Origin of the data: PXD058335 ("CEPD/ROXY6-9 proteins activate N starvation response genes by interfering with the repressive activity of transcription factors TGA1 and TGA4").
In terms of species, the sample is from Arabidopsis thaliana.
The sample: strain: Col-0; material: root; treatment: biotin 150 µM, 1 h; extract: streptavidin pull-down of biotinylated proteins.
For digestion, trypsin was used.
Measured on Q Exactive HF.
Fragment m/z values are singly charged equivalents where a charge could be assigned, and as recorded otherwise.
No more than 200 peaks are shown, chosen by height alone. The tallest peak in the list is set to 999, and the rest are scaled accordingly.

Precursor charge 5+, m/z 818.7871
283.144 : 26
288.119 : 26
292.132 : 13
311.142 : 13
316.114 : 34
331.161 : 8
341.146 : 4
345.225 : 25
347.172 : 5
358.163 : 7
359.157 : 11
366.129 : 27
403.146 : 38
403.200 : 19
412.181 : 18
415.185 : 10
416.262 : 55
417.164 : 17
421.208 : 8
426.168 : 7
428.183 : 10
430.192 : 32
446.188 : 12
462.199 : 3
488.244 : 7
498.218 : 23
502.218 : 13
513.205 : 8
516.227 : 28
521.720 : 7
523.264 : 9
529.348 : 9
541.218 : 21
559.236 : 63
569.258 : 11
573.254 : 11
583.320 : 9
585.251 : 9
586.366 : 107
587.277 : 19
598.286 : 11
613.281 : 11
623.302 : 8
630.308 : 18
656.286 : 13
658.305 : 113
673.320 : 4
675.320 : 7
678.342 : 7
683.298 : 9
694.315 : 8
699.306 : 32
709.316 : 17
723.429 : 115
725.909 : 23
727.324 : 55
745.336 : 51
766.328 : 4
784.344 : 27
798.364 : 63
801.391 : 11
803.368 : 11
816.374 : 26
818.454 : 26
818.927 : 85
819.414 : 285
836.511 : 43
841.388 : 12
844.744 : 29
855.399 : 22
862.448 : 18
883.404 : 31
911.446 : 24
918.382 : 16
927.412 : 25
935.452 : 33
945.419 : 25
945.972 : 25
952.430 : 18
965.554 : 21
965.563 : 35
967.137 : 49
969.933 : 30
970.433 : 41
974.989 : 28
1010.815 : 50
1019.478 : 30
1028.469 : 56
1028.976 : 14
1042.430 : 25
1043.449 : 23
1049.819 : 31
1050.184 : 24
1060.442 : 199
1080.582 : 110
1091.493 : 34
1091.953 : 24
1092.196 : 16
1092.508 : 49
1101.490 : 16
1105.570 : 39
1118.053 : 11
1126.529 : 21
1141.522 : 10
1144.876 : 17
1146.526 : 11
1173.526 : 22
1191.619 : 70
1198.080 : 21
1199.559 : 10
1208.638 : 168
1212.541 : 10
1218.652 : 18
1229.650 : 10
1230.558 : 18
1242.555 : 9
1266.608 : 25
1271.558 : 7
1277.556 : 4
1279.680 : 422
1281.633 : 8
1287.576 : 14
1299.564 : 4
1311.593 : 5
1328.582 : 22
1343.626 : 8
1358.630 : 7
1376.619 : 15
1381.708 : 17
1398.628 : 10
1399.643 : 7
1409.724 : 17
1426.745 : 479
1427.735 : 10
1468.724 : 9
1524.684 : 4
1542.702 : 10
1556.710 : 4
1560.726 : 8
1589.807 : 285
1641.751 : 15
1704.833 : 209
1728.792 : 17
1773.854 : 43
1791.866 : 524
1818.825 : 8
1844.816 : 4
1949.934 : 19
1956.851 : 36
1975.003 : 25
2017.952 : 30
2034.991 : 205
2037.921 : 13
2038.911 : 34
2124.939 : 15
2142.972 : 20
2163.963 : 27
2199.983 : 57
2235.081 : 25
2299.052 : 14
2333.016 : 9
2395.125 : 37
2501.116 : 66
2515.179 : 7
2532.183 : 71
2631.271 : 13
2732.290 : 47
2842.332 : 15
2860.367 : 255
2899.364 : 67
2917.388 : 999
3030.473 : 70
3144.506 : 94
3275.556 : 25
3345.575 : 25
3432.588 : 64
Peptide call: AATGEEVSAEDLGGATVHC[+57.0215]TVSGVSDYFAQDELHGLAIGR [99%]
Modified residues: carbamidomethylation on C19
Molecular formula: C173H269N49O64S
Monoisotopic mass: 4088.9022 Da
Matched intensity: 76%
Cleavages seen: 33 of 39
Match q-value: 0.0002
Precursor neutral mass: 4088.899 Da
Annotation: y28 (2917.388), y16 (1791.866), y13 (1426.745), y12 (1279.680), y14 (1589.807), y27 (2860.367), y15 (1704.833), y19 (2034.991), b11 (1060.442), y11 (1208.638), y7 (723.429), b7 (658.305), y10 (1080.582), y6 (586.366), y23 (2532.183), y29 (3030.473), y11-NH3 (1191.619), y28-H2O (2899.364), b26 (2501.116), y33 (3432.588), b6 (559.236), b9-H2O (798.364), b23 (2199.983), b21^2+ (1028.469), b8-H2O (727.324), y4 (416.262), b8 (745.336), y25 (2732.290), y16-H2O (1773.854), y8 (836.511), b20-H2O^2+ M+1 (970.433), internal SAED (403.146), y22 (2395.125), b20 (1956.851), b23-H2O^2+ (1091.493), internal GEE (316.114), b5 (430.192), b20-H2O^2+ (969.933), y19-NH3 (2017.952), y23^3+ (844.744), internal SDY (366.129), internal TGE (288.119), b4-H2O (283.144), b9 (816.374), y3 (345.225), b10 (945.419), b11-H2O (1042.430), y32 (3345.575), y23^2+ (1266.608), b10-H2O (927.412), y17^2+ (945.972), y25^3+ (911.446), b12 (1173.526), y9 (965.554), y22^2+ (1198.080), b22 (2142.972), b5-H2O (412.181), b13 (1230.558), a7 (630.308), y13-NH3 (1409.724), y33^3+ (1144.876), internal TGEE (417.164), y31^3+ (1092.196), b22-H2O (2124.939), y27-H2O (2842.332), b14 (1287.576), b21^2+ M+1 (1028.976), b24 (2299.052), y24 (2631.271), b21-H2O (2037.921), y21^2+ (1118.053), internal ATGE (359.157), b13-H2O (1212.541), internal GEEV (415.185), y5 (529.348), internal SGVS (331.161), internal EEV (358.163), y23-NH3 (2515.179), internal DYF (426.168), internal FAQ (347.172), internal FAQD (462.199)